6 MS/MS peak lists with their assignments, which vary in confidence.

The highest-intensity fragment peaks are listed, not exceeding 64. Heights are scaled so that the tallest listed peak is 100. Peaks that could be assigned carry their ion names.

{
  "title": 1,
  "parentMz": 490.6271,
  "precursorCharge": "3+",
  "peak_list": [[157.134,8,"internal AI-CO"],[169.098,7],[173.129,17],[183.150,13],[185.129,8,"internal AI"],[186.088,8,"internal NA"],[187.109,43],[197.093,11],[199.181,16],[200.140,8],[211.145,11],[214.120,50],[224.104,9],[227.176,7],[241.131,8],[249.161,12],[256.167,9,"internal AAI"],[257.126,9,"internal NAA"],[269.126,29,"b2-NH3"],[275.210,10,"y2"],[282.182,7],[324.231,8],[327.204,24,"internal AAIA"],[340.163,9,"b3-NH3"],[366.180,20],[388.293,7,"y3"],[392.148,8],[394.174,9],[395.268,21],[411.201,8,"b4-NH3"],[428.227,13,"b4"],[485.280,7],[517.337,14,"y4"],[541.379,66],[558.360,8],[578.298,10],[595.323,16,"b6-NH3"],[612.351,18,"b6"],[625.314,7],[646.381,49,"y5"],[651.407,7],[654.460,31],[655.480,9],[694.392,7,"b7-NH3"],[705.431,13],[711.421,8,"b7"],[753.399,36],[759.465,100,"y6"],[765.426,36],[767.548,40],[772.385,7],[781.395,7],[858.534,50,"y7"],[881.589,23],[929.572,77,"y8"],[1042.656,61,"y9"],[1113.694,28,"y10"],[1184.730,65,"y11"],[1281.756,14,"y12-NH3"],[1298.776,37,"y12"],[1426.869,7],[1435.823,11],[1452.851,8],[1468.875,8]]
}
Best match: [Carbamyl]-KNAAIAVLEELKK
P(correct): 85%

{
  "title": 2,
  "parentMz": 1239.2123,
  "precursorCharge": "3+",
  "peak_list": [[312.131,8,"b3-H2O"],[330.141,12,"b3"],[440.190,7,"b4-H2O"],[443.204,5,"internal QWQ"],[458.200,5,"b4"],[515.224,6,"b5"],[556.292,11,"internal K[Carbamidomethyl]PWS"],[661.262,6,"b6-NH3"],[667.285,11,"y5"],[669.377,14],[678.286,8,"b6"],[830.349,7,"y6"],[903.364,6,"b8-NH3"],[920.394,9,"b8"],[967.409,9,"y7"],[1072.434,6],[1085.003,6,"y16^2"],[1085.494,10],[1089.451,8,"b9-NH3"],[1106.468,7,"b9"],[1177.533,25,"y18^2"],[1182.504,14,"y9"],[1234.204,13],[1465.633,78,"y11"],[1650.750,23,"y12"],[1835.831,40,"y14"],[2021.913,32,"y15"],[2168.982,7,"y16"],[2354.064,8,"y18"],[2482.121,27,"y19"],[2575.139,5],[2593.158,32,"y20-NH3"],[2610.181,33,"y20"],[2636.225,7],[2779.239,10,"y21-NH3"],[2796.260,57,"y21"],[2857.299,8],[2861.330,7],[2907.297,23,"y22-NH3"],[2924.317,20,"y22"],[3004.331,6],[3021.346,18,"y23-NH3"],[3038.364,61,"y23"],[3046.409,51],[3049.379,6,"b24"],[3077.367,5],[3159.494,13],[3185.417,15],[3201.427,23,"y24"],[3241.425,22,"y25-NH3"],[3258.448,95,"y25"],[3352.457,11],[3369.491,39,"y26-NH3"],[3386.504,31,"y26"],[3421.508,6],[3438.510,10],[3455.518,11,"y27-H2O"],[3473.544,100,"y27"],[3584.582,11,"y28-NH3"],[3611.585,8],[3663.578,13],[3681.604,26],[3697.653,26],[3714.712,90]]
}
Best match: NQSQGYNQWQQGQFWGQK[Carbamidomethyl]PWSQHYHQGYY
P(correct): 90%

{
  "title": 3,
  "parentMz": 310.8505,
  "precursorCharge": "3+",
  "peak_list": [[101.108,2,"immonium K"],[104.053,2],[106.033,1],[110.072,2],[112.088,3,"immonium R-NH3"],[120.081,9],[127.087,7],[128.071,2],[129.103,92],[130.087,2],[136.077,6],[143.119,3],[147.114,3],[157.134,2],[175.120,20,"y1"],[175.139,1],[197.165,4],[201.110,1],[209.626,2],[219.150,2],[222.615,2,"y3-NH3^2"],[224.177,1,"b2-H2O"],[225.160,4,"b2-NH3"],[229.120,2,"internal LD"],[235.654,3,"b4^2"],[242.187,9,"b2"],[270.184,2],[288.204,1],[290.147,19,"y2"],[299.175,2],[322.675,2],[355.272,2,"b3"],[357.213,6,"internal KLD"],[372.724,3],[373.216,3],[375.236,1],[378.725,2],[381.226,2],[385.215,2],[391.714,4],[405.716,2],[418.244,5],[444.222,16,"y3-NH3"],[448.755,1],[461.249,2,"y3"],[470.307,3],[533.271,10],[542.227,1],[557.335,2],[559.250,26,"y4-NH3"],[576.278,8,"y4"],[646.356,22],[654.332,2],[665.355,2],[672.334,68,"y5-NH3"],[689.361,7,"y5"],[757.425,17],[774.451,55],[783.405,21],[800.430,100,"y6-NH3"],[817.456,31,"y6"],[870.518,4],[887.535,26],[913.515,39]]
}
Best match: LKLDK[Carbamyl]DR
P(correct): 90%

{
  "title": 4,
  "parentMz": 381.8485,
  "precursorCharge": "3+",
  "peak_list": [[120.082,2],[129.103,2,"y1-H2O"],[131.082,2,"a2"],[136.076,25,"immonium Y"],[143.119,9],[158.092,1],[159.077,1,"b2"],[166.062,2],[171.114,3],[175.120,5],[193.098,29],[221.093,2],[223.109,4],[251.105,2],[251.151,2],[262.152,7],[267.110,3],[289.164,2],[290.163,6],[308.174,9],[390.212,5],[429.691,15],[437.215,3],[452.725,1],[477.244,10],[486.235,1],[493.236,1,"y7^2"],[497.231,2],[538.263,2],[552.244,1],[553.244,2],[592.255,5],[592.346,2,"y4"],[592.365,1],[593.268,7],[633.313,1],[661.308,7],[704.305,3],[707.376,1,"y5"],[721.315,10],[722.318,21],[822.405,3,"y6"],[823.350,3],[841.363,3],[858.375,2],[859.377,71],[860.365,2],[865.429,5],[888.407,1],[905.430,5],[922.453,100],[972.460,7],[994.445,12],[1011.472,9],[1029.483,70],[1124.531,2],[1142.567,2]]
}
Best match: ASYDDPYK[Carbamidomethyl]K
P(correct): 35%

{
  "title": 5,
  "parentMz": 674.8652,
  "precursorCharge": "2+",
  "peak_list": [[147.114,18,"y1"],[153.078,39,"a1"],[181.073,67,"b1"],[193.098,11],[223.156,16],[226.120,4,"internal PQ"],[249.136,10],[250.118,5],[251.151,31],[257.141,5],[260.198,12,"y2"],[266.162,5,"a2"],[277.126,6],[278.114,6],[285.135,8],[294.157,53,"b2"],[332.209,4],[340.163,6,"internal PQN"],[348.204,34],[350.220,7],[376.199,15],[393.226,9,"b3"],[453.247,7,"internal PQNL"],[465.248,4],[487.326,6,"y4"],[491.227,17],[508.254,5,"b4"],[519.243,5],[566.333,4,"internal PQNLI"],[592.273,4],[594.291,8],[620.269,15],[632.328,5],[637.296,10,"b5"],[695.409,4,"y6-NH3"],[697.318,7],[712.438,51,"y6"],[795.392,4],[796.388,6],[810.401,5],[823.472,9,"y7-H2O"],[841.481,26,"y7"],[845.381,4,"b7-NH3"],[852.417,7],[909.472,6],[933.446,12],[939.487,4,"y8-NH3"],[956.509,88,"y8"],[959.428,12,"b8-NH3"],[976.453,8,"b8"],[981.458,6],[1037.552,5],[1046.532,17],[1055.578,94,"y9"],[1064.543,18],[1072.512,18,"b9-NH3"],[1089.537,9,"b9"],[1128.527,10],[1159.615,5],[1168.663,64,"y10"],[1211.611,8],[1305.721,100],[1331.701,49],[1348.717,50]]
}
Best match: [Carbamyl]-HLVDEPQNLIK
P(correct): 90%

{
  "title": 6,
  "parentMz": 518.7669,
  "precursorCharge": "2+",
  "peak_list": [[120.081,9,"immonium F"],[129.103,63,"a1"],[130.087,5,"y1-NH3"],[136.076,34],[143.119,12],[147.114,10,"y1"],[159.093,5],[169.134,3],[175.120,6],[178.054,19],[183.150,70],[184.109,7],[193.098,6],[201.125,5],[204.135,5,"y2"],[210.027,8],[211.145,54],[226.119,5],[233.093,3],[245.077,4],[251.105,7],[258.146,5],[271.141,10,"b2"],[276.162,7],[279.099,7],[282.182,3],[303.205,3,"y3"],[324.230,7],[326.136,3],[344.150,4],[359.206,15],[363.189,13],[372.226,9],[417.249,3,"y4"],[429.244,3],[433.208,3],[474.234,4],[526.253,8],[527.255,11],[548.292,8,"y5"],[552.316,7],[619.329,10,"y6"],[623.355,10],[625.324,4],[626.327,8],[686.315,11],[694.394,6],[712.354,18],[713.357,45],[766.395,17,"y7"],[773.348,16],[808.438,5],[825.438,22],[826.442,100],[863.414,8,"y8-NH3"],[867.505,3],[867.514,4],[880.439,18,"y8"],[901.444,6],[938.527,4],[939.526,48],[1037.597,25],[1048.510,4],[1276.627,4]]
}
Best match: [Carbamidomethyl]-VNFAMNVGK
P(correct): 75%

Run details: Organism of origin: Homo sapiens. Enzyme: trypsin. The spectra were recorded on Orbitrap Exploris 480. The software merged each recognised isotope cluster into one peak at charge 1.